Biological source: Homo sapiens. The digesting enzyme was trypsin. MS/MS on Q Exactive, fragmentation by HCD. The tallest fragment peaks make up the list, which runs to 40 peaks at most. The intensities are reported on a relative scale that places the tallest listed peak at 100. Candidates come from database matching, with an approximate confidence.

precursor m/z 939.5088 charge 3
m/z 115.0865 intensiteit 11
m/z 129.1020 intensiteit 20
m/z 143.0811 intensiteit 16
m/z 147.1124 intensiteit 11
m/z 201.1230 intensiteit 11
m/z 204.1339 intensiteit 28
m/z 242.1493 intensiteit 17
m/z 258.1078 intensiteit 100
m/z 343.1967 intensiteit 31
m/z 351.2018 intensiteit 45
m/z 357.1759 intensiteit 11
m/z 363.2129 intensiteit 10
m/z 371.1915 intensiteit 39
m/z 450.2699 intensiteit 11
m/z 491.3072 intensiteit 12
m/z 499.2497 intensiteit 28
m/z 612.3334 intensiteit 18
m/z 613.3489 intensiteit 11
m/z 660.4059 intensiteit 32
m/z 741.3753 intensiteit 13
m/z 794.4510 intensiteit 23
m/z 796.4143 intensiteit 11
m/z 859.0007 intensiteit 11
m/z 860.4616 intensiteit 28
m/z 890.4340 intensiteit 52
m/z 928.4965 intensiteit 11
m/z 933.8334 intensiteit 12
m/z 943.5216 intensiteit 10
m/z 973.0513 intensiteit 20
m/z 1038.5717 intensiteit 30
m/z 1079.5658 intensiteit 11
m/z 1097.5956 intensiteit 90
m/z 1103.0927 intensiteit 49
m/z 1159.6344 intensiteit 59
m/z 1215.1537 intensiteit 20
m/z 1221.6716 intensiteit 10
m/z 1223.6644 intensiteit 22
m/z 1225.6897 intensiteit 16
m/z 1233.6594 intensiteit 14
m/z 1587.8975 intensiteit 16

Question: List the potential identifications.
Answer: AADLQLEMTQKPHKKPGPGEPLVFGK
Confidence: 0.99

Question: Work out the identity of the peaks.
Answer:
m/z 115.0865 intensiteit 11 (a2)
m/z 129.1020 intensiteit 20 (y1-H2O)
m/z 143.0811 intensiteit 16 (b2)
m/z 147.1124 intensiteit 11 (y1)
m/z 201.1230 intensiteit 11 (?)
m/z 204.1339 intensiteit 28 (y2)
m/z 242.1493 intensiteit 17 (LQ internal)
m/z 258.1078 intensiteit 100 (b3)
m/z 343.1967 intensiteit 31 (a4)
m/z 351.2018 intensiteit 45 (y3)
m/z 357.1759 intensiteit 11 (DLQ internal)
m/z 363.2129 intensiteit 10 (KPH internal)
m/z 371.1915 intensiteit 39 (b4)
m/z 450.2699 intensiteit 11 (y4)
m/z 491.3072 intensiteit 12 (KPHK internal)
m/z 499.2497 intensiteit 28 (b5)
m/z 612.3334 intensiteit 18 (b6)
m/z 613.3489 intensiteit 11 (y12++)
m/z 660.4059 intensiteit 32 (y6)
m/z 741.3753 intensiteit 13 (b7)
m/z 794.4510 intensiteit 23 (y15++)
m/z 796.4143 intensiteit 11 (b14++)
m/z 859.0007 intensiteit 11 (?)
m/z 860.4616 intensiteit 28 (b15++)
m/z 890.4340 intensiteit 52 (?)
m/z 928.4965 intensiteit 11 (b17-H2O++)
m/z 933.8334 intensiteit 12 (p-NH3+++)
m/z 943.5216 intensiteit 10 (y9)
m/z 973.0513 intensiteit 20 (y18++)
m/z 1038.5717 intensiteit 30 (y19++)
m/z 1079.5658 intensiteit 11 (?)
m/z 1097.5956 intensiteit 90 (y11)
m/z 1103.0927 intensiteit 49 (y20++)
m/z 1159.6344 intensiteit 59 (y21++)
m/z 1215.1537 intensiteit 20 (y22-NH3++)
m/z 1221.6716 intensiteit 10 (?)
m/z 1223.6644 intensiteit 22 (y22++)
m/z 1225.6897 intensiteit 16 (y12)
m/z 1233.6594 intensiteit 14 (b23++)
m/z 1587.8975 intensiteit 16 (y15)

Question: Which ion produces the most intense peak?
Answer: mz=258.1078; ion=b3; description=the first 3 residues (AAD), charge 1+